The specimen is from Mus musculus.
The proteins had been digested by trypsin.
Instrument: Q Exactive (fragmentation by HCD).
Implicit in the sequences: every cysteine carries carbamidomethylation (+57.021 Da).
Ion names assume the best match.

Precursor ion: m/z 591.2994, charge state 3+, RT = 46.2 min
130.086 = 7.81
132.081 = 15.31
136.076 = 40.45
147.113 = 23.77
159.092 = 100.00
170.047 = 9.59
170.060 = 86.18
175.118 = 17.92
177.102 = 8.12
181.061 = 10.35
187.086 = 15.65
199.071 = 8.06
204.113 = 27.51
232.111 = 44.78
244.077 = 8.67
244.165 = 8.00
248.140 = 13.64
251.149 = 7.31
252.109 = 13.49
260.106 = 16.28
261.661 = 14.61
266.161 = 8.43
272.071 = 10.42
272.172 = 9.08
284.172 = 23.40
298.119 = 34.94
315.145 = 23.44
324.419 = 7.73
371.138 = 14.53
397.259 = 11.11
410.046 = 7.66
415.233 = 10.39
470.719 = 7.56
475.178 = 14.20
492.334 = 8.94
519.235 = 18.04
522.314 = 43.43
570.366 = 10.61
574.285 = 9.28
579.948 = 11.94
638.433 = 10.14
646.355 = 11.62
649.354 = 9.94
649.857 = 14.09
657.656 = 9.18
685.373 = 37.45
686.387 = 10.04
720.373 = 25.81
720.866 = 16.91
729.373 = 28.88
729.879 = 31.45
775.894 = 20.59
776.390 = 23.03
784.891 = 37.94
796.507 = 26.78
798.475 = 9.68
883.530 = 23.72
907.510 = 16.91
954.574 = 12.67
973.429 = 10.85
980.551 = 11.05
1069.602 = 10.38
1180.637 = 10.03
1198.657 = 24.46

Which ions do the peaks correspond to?
147.113 [y1 +K] | 284.172 [y2 +H] | 397.259 [y3 +L] | 638.433 [y5 +LK] | 796.507 [y7 +GT] | 883.530 [y8 +S] | 954.574 [y9 +A] | 1069.602 [y10 +D] | 1198.657 [y11 +E] | 649.354 [y12(2+) +V] | 729.373 [y13(2+) +C] | 315.145 [b2 +WQ] | 475.178 [b3 +C] | 130.086 [y1-17] | 266.161 [y2-18] | 1180.637 [y11-18] | 720.373 [y13-18(2+)] | 720.866 [y13-17(2+)] | 784.891 [y14-17(2+)] | 298.119 [b2-17] | 159.092 [imm W] | 649.857 [y12(2+) isotope] | 729.879 [y13(2+) isotope]

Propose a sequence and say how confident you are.
WQCVEDASGTLKLHK
Confidence: confident

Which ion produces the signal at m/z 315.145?
m/z 315.145 is identified as b2, representing the first 2 residues (WQ), charge 1+.

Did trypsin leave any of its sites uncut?
Count: 1. Location: after K12.

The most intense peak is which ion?
m/z 159.092 is labelled imm W, which refers to the immonium ion of tryptophan.